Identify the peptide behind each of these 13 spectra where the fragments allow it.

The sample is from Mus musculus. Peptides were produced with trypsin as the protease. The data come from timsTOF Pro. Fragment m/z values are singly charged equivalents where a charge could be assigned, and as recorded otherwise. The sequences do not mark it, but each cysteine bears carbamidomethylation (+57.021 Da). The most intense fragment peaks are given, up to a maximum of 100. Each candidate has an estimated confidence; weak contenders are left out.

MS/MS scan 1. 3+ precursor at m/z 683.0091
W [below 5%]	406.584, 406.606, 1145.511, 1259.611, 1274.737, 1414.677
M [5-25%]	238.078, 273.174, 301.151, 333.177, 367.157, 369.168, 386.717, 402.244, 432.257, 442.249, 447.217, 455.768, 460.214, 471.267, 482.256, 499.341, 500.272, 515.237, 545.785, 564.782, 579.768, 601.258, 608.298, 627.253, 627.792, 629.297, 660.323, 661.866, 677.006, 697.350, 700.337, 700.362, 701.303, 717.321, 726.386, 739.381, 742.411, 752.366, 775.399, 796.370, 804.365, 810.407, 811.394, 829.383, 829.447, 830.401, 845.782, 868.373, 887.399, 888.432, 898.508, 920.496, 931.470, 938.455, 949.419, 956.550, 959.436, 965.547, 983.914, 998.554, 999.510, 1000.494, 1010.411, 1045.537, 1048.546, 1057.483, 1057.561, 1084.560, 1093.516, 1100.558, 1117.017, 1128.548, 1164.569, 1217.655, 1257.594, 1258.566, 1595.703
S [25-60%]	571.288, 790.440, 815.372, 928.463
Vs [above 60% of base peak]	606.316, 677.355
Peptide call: ADLEKEELAEELASSLSGR (prob. 90%)
Precursor mass error: -3.0 ppm
Bond coverage: 8 of 18
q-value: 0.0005
Protein match: Myosin-11 (Myh11, O08638)
Measured neutral mass: 2046.005 Da
Specificity: one end was not made by the enzyme
Peak labels:
- y7+, 677.355
- y6+, 606.316
- y8+, 790.440
- b7+, 815.372
- b8+, 928.463
- y4+, 432.257
- y10+, 1048.546
- internal LEKE, 500.272
- b10+, 1128.548
- b11++, 629.297
- precursor-H2O+++, 677.006
- b10++, 564.782
- y8-H2O++, 386.717
- b9+, 999.510
- y7-NH3+, 660.323
- b11+, 1257.594

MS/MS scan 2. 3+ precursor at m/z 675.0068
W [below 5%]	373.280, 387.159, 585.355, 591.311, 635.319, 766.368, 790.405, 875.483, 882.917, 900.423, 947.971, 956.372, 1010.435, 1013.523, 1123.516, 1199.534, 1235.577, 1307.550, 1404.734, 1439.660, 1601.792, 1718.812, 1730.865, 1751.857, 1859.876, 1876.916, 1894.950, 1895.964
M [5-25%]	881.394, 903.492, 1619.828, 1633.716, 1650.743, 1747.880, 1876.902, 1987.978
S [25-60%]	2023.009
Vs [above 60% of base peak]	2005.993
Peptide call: QFQSQLADLQQLPDILK plus a calcium ion in place of two protons (+37.947 Da), site not determined (prob. 90%)
Protein match: Outer dense fiber protein 2 (Odf2, A3KGV1)
Measured neutral mass: 2021.999 Da
Peak labels:
- precursor+, 2023.009
- y14+, 1619.828
- b14-NH3+, 1633.716
- y15+, 1747.880
- b14+, 1650.743
- y12+, 1404.734
- b16-NH3+, 1859.876
- y15-NH3+, 1730.865
- b16+, 1876.916
- y16+ isotope, 1895.964
- y14-H2O+, 1601.792
- b8+, 956.372
- y16++, 947.971
- y5+, 585.355
- y16+, 1894.950
- y3+, 373.280
- b3-NH3+, 387.159
- b11-H2O+, 1307.550

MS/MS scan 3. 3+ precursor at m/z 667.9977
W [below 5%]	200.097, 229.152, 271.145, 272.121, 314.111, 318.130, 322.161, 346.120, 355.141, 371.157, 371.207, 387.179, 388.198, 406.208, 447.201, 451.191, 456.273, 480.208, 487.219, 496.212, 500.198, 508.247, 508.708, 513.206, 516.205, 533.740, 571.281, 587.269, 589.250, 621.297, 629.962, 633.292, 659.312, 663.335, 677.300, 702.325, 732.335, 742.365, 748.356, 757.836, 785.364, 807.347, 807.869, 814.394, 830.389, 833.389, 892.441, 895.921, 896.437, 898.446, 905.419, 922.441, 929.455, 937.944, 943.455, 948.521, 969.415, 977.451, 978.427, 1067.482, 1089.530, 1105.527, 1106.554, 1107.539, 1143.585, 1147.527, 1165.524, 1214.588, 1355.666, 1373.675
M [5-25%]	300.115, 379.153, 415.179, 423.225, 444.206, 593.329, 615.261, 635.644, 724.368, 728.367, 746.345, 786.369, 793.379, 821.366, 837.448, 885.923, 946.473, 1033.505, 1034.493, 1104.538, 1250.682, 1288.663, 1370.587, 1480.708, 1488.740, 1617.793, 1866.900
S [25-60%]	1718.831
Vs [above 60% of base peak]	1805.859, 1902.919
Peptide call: unassigned
Measured neutral mass: 2000.971 Da

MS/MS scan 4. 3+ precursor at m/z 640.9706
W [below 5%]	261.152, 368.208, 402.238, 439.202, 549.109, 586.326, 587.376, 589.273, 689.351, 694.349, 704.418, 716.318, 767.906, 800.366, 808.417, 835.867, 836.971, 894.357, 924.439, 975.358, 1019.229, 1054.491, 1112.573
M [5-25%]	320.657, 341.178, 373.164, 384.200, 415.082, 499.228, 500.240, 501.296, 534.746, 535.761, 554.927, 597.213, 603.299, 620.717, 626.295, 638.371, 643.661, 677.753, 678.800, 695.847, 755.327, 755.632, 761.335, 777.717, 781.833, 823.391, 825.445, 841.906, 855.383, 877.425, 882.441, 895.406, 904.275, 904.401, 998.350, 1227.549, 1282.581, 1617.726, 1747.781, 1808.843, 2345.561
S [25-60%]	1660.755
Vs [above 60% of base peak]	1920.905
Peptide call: IFVGGIKEDTEEYNLR with a calcium ion in place of two protons (+37.947 Da); the site is not settled (prob. 90%)
Measured neutral mass: 1919.890 Da
Peak labels:
- precursor+, 1920.905
- y14+, 1660.755
- y15++, 904.401
- b11+, 1227.549
- y15-H2O++, 895.406
- b12++, 678.800
- b9++, 499.228
- y6+, 823.391
- b8+, 882.441
- y3+, 402.238
- y5+, 694.349
- y7+, 924.439

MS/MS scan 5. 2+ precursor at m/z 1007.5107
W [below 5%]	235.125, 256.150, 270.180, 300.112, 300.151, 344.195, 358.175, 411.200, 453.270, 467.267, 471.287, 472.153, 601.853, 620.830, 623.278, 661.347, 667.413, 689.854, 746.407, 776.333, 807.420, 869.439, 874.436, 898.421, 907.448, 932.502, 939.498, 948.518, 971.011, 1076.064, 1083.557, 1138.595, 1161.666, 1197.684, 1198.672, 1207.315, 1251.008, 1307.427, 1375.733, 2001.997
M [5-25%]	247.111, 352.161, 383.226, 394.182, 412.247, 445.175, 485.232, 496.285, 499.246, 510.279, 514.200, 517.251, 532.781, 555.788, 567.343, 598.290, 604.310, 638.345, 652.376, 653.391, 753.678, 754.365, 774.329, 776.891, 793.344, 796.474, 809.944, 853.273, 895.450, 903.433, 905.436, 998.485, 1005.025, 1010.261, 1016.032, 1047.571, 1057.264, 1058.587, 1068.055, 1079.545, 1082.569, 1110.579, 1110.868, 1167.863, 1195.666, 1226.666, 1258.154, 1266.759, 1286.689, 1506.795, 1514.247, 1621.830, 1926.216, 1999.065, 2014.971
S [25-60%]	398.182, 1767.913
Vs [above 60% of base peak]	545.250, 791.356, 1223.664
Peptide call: REPIGVCGQIIPWNFPM (prob. 99%)
Precursor mass error: +5.2 ppm
Bond coverage: 9 of 16
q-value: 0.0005
Protein match: Aldehyde dehydrogenase 1A1 (Aldh1a1, P24549)
Measured neutral mass: 2013.007 Da
Specificity: one end was not made by the enzyme
Peak labels:
- b11+, 1223.664
- internal PWNF, 545.250
- y6+, 791.356
- internal PWN, 398.182
- b15+, 1767.913
- y3+, 394.182
- b10+, 1110.579
- a11+, 1195.666
- b6+, 652.376
- precursor-H2O++, 998.485
- y6-NH3+, 774.329
- b10++, 555.788
- b9++, 499.246
- y2+, 247.111
- b4+, 496.285
- b13+, 1506.795
- internal IGV, 270.180
- b8+, 869.439

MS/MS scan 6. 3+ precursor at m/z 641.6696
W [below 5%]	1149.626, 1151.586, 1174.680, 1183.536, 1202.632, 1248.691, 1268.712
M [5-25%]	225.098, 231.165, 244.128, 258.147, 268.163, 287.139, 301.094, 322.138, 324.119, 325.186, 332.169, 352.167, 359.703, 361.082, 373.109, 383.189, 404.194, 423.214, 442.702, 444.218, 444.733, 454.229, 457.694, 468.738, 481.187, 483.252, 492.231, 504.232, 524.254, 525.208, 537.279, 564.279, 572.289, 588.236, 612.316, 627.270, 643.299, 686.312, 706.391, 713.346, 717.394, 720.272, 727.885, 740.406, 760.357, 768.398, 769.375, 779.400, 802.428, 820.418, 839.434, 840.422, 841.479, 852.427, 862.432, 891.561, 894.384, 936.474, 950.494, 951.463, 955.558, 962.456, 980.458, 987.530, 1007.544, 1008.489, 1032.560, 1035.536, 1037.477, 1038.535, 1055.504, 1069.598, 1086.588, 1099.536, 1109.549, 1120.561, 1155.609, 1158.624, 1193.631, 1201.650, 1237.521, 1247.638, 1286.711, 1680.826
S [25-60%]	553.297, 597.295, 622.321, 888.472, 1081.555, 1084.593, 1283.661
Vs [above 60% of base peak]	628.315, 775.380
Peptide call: QTLEVS[-18.0106]QAPVIFSHSAAR (prob. 40%); or QT[-18.0106]LEVSQAPVIFSHSAAR (prob. 25%); or QTLE[-18.0106]VSQAPVIFSHSAAR (prob. 20%); or other (prob. 15%)
Localization is not certain.
Protein match: Dipeptidase 3 (Dpep3, Q9DA79)
Measured neutral mass: 1921.987 Da
Peak labels for the first candidate:
- y7+, 775.380
- y6+, 628.315
- y10+, 1084.593
- y8+, 888.472
- y12+, 1283.661
- b5-H2O+, 553.297
- b6-H2O+, 622.321
- b7+, 768.398
- b8+, 839.434
- b4-H2O+, 454.229
- y5-NH3+, 524.254
- a10+, 1007.544
- y14-H2O++, 717.394
- y11+, 1155.609
- b10+, 1035.536
- internal APV, 268.163
- y8++, 444.733
- b3-H2O+, 325.186
- b9+, 936.474
- y9+, 987.530

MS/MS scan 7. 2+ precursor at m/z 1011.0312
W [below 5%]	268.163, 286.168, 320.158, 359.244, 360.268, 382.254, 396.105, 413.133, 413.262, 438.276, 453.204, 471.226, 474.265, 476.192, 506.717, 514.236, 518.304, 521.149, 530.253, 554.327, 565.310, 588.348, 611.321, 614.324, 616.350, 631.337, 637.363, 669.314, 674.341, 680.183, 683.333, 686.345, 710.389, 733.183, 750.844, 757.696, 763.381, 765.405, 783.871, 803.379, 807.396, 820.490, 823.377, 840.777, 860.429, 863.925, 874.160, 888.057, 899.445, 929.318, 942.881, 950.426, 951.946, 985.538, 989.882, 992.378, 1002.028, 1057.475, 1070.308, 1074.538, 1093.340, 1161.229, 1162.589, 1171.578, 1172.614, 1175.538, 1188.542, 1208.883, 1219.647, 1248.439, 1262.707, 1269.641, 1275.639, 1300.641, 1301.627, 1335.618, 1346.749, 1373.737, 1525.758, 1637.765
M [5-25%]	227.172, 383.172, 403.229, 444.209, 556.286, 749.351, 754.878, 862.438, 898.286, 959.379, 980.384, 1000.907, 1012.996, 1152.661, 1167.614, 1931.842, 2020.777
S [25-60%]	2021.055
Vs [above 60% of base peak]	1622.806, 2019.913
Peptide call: ILATPPQEDAPSVDIAN[+0.9840]IR (prob. 90%)
Precursor mass error: +0.1 ppm
Bond coverage: 9 of 18
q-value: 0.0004
Protein match: Transketolase (Tkt, P40142)
Measured neutral mass: 2020.048 Da
Peak labels:
- y15+, 1622.806
- precursor+, 2021.055
- y14-NH3++, 754.878
- y3+, 403.229
- y16++, 862.438
- b2+, 227.172
- y9+, 985.538
- y4+, 474.265
- y15-NH3++, 803.379
- precursor-H2O++, 1002.028
- y14++, 763.381
- y14+, 1525.758
- y12+, 1300.641
- y11+, 1171.578

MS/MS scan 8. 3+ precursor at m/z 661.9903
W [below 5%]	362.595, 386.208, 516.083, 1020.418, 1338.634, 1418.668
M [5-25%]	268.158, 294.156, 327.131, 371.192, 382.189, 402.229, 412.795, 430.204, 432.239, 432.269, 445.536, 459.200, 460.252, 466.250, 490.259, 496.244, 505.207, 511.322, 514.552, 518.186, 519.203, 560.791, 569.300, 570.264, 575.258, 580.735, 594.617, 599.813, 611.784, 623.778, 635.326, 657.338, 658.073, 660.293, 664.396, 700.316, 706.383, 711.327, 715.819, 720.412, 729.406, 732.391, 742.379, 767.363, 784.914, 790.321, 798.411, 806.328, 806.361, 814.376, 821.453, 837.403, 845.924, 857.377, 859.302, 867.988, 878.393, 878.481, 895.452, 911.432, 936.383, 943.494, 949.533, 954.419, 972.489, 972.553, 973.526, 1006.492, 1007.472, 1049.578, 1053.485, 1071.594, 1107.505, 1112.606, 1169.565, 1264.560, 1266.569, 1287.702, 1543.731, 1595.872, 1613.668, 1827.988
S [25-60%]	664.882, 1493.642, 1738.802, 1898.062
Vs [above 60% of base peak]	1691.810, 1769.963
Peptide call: GHVFEESQVAGTPMFVVK with a sodium ion in place of a proton (+21.982 Da); the site is not settled (prob. 90%)
Protein match: Elongation factor 2 (Eef2, P58252)
Measured neutral mass: 1982.949 Da
Peak labels:
- b16+, 1738.802
- b8+, 936.383
- y14+, 1543.731
- y6+, 720.412
- y15-NH3++, 837.403
- b12-H2O++, 623.778
- b5+, 570.264
- y16++, 895.452
- y9-H2O++, 466.250
- y8+, 878.481
- y15++, 845.924
- y7+, 821.453
- b7-H2O+, 790.321
- b3+, 294.156
- y7-H2O++, 402.229
- y9+, 949.533
- b12+, 1264.560

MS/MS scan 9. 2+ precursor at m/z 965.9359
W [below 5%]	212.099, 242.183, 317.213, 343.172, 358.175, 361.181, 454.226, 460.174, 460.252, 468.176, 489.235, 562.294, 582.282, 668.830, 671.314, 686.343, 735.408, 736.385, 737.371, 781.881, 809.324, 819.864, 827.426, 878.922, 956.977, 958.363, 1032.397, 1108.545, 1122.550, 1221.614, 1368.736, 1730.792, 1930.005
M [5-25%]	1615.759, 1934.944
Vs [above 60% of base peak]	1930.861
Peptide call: AEDGSVIDYELIDQDAR + a sodium ion in place of a proton (+21.982 Da) (site open) (prob. 40%); or other (prob. 60%)
Measured neutral mass: 1929.857 Da
Peak labels:
- precursor+, 1930.861
- y14+, 1615.759
- y15+, 1730.792
- b8+, 809.324
- y4+, 489.235
- y9+, 1122.550
- y3-H2O+, 343.172
- b5+, 460.174
- y3+, 361.181

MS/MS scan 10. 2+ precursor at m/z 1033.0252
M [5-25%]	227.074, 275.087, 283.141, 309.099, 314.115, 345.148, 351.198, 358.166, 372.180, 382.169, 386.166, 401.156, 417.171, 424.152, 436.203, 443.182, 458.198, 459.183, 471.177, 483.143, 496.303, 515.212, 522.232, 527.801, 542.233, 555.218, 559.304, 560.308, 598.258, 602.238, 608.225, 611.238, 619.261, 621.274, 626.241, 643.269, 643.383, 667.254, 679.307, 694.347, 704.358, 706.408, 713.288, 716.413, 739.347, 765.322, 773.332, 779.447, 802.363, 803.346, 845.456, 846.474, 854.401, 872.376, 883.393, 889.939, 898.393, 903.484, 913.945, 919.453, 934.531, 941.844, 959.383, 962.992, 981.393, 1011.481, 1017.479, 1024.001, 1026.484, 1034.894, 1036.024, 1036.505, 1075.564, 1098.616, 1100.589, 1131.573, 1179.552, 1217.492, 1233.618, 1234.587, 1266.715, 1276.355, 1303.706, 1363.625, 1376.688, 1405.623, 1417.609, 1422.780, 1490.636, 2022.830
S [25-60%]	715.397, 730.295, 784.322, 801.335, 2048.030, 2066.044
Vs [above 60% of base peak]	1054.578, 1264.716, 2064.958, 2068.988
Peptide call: AAEN[+0.9840]GAQSAPLPLEGVDISPK (prob. 60%); or AAENGAQ[+0.9840]SAPLPLEGVDISPK (prob. 15%); or other (prob. 25%)
Localization is not certain.
Measured neutral mass: 2064.036 Da
Peak labels for the first candidate:
- y10+, 1054.578
- y12+, 1264.716
- b8+, 730.295
- b9-NH3+, 784.322
- b9+, 801.335
- y7+, 715.397
- precursor-H2O++, 1024.001
- b7-NH3+, 626.241
- y5+, 559.304
- b8-NH3+, 713.288
- b11+, 1011.481
- b7+, 643.269
- y14+, 1422.780
- b10+, 898.393
- y10++, 527.801
- b6+, 515.212

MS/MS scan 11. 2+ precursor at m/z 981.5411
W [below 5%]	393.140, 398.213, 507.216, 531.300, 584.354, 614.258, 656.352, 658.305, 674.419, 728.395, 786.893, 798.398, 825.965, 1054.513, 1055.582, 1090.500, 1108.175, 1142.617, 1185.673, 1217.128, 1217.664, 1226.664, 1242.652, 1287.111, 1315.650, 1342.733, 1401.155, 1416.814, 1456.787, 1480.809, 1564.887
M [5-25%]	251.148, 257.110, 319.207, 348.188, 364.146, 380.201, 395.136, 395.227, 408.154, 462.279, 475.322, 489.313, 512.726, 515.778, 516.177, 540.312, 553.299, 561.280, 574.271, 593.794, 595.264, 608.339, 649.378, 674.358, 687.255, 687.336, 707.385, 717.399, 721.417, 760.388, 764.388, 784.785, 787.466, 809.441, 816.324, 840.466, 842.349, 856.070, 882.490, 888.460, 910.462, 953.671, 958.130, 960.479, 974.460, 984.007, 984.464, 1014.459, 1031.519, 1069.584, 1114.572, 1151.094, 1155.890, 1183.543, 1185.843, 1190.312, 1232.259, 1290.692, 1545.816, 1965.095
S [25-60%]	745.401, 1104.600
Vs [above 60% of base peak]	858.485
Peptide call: HLFYLALPPTVYEAVTK (prob. 85%); or other (prob. 15%)
Precursor mass error: +0.7 ppm
Bond coverage: 7 of 16
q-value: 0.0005
Protein match: Glucose-6-phosphate 1-dehydrogenase 2 (G6pd2, P97324)
Measured neutral mass: 1961.068 Da
Specificity: one end was not made by the enzyme
Peak labels:
- b7+, 858.485
- y10+, 1104.600
- b6+, 745.401
- b4+, 561.280
- internal PPTVYE, 687.336
- b5+, 674.358
- b2+, 251.148
- b3-H2O+, 380.201
- internal PPTV, 395.227
- y7+, 809.441
- b7-H2O+, 840.466
- internal YLA, 348.188
- b3+, 398.213
- b5-H2O+, 656.352
- y14+, 1564.887
- y11+, 1217.664

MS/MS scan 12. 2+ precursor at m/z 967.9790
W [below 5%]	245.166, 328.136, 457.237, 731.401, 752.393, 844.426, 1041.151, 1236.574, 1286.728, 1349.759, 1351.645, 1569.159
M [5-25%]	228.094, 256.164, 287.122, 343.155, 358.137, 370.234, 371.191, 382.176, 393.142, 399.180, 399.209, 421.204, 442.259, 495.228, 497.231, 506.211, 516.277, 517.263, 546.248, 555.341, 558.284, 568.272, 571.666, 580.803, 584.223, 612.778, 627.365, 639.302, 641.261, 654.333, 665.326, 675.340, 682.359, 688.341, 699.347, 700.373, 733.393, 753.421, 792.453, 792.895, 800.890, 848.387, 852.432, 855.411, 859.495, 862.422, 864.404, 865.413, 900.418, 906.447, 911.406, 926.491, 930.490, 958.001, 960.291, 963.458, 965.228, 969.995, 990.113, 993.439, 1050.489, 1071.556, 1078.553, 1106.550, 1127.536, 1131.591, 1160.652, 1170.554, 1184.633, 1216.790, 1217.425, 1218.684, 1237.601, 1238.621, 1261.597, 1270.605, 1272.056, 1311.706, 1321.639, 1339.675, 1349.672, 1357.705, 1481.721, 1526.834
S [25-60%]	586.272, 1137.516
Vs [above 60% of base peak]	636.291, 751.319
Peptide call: SQQLEIVCLIDPGCFR (prob. 80%); or other (prob. 20%)
Measured neutral mass: 1933.943 Da
Peak labels:
- y5+, 636.291
- y6+, 751.319
- b5+, 586.272
- y9+, 1137.516
- a5+, 558.284
- b5-H2O+, 568.272
- y11+, 1349.672
- y7+, 864.404
- b10+, 1184.633
- internal QLE, 371.191
- y11++, 675.340
- b9+, 1071.556
- y10+, 1236.574
- b4+, 457.237

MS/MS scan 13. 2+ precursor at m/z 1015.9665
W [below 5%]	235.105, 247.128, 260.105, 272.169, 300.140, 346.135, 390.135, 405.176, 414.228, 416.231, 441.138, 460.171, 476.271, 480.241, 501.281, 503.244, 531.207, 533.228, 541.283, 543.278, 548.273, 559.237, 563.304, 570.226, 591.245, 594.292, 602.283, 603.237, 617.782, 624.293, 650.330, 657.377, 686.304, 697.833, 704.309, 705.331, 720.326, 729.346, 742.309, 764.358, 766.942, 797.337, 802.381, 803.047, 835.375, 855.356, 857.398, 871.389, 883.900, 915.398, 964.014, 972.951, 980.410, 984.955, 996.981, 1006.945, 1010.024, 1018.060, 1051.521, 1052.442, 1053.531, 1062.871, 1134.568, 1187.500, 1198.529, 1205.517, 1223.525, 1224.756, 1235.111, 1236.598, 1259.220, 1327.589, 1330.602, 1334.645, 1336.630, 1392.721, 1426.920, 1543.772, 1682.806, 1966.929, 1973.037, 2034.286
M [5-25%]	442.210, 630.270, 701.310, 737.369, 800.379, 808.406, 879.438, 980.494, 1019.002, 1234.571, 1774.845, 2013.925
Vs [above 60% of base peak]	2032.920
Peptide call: ALDFEQEM[+15.9949]ATAASSSSLEK (prob. 99%)
Precursor mass error: +1.7 ppm
Bond coverage: 9 of 18
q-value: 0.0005
Measured neutral mass: 2029.918 Da
Specificity: one end was not made by the enzyme
Peak labels:
- y8+, 808.406
- y7+, 737.369
- y10+, 980.494
- y9+, 879.438
- y11+, 1051.521
- b8+, 980.410
- y6+, 650.330
- y5+, 563.304
- precursor-H2O++, 1006.945
- y13+, 1327.589
- y4+, 476.271
- b11+, 1223.525
- y16-H2O++, 857.398
- b11-H2O+, 1205.517
- b6-H2O+, 686.304
- y17-NH3++, 915.398
- y12-CH4SO+, 1134.568